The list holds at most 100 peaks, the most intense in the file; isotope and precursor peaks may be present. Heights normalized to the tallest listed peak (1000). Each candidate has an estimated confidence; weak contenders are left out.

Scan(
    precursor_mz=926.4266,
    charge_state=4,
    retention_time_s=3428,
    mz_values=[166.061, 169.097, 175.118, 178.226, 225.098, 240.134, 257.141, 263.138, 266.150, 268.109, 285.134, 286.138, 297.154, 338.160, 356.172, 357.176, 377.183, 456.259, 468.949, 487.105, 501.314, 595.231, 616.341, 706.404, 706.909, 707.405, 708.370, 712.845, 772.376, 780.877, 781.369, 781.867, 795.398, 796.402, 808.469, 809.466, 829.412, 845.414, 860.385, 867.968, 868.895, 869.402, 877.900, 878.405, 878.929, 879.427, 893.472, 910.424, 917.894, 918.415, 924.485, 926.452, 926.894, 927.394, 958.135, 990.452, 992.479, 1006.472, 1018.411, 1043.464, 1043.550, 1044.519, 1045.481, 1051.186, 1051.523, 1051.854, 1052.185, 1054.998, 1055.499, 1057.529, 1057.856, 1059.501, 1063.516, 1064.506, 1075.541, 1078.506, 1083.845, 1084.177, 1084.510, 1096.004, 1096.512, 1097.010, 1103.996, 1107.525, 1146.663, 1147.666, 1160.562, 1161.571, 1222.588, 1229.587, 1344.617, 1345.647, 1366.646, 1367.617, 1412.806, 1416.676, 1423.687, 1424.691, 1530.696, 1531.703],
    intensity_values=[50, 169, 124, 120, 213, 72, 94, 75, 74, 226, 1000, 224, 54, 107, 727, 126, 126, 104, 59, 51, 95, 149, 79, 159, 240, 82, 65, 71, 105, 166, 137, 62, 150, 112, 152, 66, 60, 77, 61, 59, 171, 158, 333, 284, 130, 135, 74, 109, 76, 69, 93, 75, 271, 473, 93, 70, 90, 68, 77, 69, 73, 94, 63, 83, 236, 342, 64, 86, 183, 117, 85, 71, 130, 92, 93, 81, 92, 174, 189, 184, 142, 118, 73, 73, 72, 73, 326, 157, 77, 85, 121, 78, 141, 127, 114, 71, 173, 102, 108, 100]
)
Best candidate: FHAPALGPEPAART(ph)PEGS(ph)PVHGSGPSKDSFGELSR - fairly high
Modifications: phosphorylation on T14 and phosphorylation on S18 | Mass error: +2.9 ppm | Matched intensity: 31% | Bond coverage: 12 of 34 | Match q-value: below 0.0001 | From protein: Adenomatous polyposis coli protein 2 (Apc2, Q9Z1K7) | Protein positions: 91-125 | Species: Mus musculus | Observed mass: 3701.677 Da | Order not shown by the fragments: F1-H2, P4-T14, P15-S18, P19-V20, S23-G24, P25-K27, F30-S34
Assignments: 175.118 y1+, 240.134 internal APA, 257.141 a2+, 285.134 b2+, 286.138 b2+ M+1, 338.160 b3-H2O+, 356.172 b3+, 357.176 b3+ M+1, 708.370 y6+, 780.877 y15++, 795.398 y7+, 796.402 y7+ M+1, 878.929 y17++, 879.427 y17++ M+1, 910.424 y8+, 1006.472 y20-H3PO4++, 1054.998 y21-H3PO4++, 1055.499 y21-H3PO4++ M+1, 1103.996 y21++, 1107.525 y10-H2O+, 1222.588 y11+, 1366.646 y13+, 1423.687 y14+, 1424.691 y14+ M+1

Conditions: Organism(s): Mus musculus. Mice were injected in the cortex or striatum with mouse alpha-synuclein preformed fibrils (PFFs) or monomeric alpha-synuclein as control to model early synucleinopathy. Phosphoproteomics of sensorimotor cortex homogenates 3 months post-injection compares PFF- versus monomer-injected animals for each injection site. Experimental condition: strain: C57; material: sensorimotor cortex homogenate; treatment: alpha-synuclein preformed fibrils; time: 3 months post-injection; extract: phosphopeptide enrichment (PolyMAC). Enzyme used for proteolysis: trypsin. The spectra come from Orbitrap Fusion Lumos, and fragmentation was by HCD.